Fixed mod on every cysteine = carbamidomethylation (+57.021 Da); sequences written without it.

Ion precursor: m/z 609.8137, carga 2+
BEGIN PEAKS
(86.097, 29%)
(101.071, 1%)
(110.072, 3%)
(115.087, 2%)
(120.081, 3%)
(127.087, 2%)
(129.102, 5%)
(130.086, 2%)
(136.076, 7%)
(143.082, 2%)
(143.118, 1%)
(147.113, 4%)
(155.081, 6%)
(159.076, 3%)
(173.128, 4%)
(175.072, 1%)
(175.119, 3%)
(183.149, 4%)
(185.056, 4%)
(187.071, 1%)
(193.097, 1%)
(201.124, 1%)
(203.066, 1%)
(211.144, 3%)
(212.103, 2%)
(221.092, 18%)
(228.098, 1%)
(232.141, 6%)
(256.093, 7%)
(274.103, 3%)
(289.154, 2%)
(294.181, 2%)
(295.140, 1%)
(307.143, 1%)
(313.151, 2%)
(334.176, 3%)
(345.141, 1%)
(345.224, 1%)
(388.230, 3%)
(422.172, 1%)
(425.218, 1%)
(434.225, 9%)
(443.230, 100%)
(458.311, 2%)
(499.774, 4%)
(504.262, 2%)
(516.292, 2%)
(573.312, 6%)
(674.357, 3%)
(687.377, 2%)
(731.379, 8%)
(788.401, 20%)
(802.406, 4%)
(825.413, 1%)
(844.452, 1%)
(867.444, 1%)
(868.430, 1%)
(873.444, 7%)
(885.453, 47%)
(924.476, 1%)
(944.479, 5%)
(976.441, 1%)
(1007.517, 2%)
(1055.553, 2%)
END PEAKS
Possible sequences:
1. YGLPGGTGQGVGR: confident, 99%
Formula: C52H83N17O17 | Monoisotopic mass: 1217.6153 Da | Explained intensity: 77% | Bond coverage: 11 of 12 | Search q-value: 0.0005 | Source protein: Energy transducer TonB (EHO51_00510, A0A3G8M0C2) | Protein positions: 166-178 | Residues the ladder does not order: G10-V11
Labelled peaks:
443.230 y10 2+
885.453 y10
86.097 imm(L/I)
788.401 y9
221.092 b2
434.225 y10-H2O 2+
731.379 y8
136.076 imm(Y)
573.312 y6
232.141 y2
155.081 int PG
499.774 y11 2+
183.149 int LP-CO
388.230 y4
674.357 y7
211.144 int LP
334.176 b3
159.076 int GT
175.119 y1
313.151 int PGGT
212.103 int PGG
1055.553 y12
516.292 y5
127.087 int PG-CO
193.097 a2
867.444 y10-H2O
868.430 y10-NH3
101.071 imm(Q)

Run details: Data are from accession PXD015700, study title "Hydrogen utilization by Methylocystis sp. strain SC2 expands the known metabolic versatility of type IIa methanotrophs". Biological source: Methylocystis hydrogenophila. Conditions of this sample: strain: SC2; material: cells. Enzyme used for proteolysis: trypsin. Run on Q Exactive.